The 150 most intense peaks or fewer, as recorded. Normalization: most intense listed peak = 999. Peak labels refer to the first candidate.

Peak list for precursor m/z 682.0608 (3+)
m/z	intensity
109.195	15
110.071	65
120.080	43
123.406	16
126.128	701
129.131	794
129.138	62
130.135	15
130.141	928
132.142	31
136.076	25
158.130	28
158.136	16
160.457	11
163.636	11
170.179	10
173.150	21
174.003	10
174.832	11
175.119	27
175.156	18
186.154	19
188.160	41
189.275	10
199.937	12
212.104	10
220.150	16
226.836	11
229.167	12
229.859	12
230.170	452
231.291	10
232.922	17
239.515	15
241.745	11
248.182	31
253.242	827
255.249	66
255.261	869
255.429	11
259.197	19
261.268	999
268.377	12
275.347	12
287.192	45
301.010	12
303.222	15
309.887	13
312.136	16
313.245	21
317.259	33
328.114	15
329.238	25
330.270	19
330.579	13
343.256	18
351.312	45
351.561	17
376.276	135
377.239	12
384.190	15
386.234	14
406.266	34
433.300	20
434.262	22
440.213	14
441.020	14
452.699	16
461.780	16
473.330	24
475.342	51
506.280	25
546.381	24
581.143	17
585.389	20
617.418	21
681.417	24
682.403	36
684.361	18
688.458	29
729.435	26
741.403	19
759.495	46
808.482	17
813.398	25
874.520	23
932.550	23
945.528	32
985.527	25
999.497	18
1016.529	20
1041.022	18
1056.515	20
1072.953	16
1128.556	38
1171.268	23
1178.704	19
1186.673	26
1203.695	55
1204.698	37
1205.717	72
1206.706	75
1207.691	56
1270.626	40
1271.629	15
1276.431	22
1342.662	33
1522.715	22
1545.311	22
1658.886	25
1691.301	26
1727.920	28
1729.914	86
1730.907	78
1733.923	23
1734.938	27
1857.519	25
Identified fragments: y1 376.276; y2 475.342; y3 546.381; y4 617.418; y5 688.458; y6 759.495; y7 874.520; b1 287.192; b2 434.262; b4 684.361; b5 813.398; a1 259.197; a2 406.266; Imm-F 120.080; Imm-Y 136.076; cleaved tag 230.170; reporter 126.128; reporter 129.131; reporter 129.138; reporter 130.135; reporter 130.141
Top hit: (tmt)-GFYSEK(tmt)DAAAAVK(tmt) 0.90
PTMs: a TMT 6/10/11-plex tag on the N-terminus, a TMT 6/10/11-plex tag on K6 and a TMT 6/10/11-plex tag on K13
Chemical formula: C85[13C]12H153N18[15N]3O26
Calculated mass: 2043.1609 Da
Error: -0.2 ppm
Bond coverage: 11 of 12
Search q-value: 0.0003
Protein match: Calcium/calmodulin-dependent protein kinase type IV (MGAL_10B034650, A0A8B6F0Y2)
Residues: 111-123
Measured neutral mass: 2043.161 Da

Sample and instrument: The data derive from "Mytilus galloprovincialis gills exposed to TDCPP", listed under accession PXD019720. Organism of origin: Mytilus galloprovincialis. Sample details: run type: fraction series; material: gills; mixed conditions: control, solvent control (acetone) and TDCPP 10 µg/L at 7 and 28 days; extract: high pH reversed-phase peptide fraction; fraction: fraction 5. Enzymatic digestion was performed using trypsin. The data come from LTQ Orbitrap Elite.